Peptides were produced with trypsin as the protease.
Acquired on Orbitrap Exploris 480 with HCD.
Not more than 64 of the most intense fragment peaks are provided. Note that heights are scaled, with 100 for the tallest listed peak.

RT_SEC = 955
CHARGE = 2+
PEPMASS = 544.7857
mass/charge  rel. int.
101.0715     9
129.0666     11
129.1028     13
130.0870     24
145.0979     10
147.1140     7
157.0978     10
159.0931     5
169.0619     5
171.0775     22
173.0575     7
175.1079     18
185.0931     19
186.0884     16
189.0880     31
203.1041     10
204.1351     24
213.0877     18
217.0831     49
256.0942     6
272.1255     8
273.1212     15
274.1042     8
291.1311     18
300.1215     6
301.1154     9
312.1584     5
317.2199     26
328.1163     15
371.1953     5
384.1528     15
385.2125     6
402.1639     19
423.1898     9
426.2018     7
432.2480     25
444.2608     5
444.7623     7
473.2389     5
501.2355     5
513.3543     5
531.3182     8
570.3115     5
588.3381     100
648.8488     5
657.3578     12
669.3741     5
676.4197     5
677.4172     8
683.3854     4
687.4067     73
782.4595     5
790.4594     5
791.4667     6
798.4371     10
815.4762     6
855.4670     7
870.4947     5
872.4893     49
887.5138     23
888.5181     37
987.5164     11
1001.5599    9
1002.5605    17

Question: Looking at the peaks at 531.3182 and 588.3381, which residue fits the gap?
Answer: The peaks are 57.0199 apart, matching glycine (G) with residue mass 57.0215.

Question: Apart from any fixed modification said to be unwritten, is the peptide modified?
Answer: The answer is no.

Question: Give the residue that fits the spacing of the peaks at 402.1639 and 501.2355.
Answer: The separation is 99.0716, consistent with valine (V) at residue mass 99.0684.

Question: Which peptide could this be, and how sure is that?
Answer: TDGQVGVDLGK (0.99)

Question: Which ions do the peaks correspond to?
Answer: 147.1140 (y1); 204.1351 (y2); 317.2199 (y3); 432.2480 (y4); 531.3182 (y5); 588.3381 (y6); 687.4067 (y7); 872.4893 (y9); 987.5164 (y10); 217.0831 (b2); 274.1042 (b3); 402.1639 (b4); 501.2355 (b5); 129.1028 (y1-H2O); 130.0870 (y1-NH3); 798.4371 (y8-NH3); 855.4670 (y9-NH3); 256.0942 (b3-H2O); 384.1528 (b4-H2O); 189.0880 (a2); 473.2389 (a5); 157.0978 (int VG); 173.0575 (int DG); 186.0884 (int GQ); 272.1255 (int GVD); 301.1154 (int DGQ); 371.1953 (int VGVD); 385.2125 (int GVDL); 101.0715 (imm(Q))

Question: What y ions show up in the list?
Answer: y1, y2, y3, y4, y5, y6, y7, y9 and y10.

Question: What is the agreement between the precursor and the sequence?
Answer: From the calculated m/z, 544.7828, an error of +5.4 ppm follows.

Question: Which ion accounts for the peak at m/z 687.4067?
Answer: The annotation at m/z 687.4067 is y7, which stands for the last 7 residues (VGVDLGK), charge 1+.